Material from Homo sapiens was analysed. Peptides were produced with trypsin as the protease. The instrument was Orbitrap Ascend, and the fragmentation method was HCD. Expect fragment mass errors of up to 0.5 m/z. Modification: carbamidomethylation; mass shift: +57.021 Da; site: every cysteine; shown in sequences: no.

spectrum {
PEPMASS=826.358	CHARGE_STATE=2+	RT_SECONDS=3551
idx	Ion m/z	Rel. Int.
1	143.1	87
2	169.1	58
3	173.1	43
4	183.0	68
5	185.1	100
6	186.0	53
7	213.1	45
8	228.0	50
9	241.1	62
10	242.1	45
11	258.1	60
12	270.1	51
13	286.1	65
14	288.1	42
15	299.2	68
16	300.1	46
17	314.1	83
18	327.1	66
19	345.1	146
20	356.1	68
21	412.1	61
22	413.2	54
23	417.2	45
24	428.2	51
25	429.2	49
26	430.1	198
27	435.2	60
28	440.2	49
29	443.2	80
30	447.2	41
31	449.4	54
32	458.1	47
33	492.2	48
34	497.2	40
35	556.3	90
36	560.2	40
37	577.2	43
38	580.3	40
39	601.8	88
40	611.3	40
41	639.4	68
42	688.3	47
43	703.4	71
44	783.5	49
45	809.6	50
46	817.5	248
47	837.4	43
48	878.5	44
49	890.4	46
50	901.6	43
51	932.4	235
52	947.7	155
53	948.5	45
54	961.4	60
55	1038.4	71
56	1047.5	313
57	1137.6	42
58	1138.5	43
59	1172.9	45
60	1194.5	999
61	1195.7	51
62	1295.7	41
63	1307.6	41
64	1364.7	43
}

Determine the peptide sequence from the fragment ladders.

The neutral mass of the precursor (m/z 826.358, 2+) is 1650.701 Da.

y series, read from the C-terminus, beginning at water plus a proton (19.018):
y ion 185.1: +166.1 = an unresolved gap
y ion 314.1: +129.0 = E
y ion 443.2: +129.1 = E
y ion 556.3: +113.1 = L/I
y ion 703.4: +147.1 = F
y ion 932.4: +229.0 = a gap consistent with D + N, or K/Q + T
y ion 1047.5: +115.1 = D
y ion 1194.5: +147.0 = F
y ion 1307.6: +113.1 = L/I
y ion 1364.7: +57.1 = G
Interval from the last y ion to the full peptide (MH+): 287.0 = a gap consistent with M + R, or T + W

b-ion series, N-terminus onward, starting at 1.007 (a proton):
b2 173.1: +172.1 = a gap consistent with A + T, or D + G
b3 288.1: +115.0 = D
b4 345.1: +57.0 = G

Sequence with mass gaps: (172.1 Da)DGLFD(229.0 Da)FLEE(166.1 Da). Each L may be isoleucine.

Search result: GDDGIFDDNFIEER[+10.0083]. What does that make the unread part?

172.1: GD, 172.048 by calculation
229.0: DN, 229.070 by calculation
166.1: R[+10.0083], 166.109 by calculation
The peptide's calculated mass is 1650.704 Da.

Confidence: 99%
Labelled peaks: b2 173.1 | y1 185.1 | b3-H2O 270.1 | b3 288.1 | y2 314.1 | b4-H2O 327.1 | b4 345.1 | a5 430.1 | b5-H2O 440.2 | y3 443.2 | y4 556.3 | a6 577.2 | y5 703.4 | y7 932.4 | y8 1047.5 | y9 1194.5 | y9 13C 1195.7 | y10 1307.6 | y11 1364.7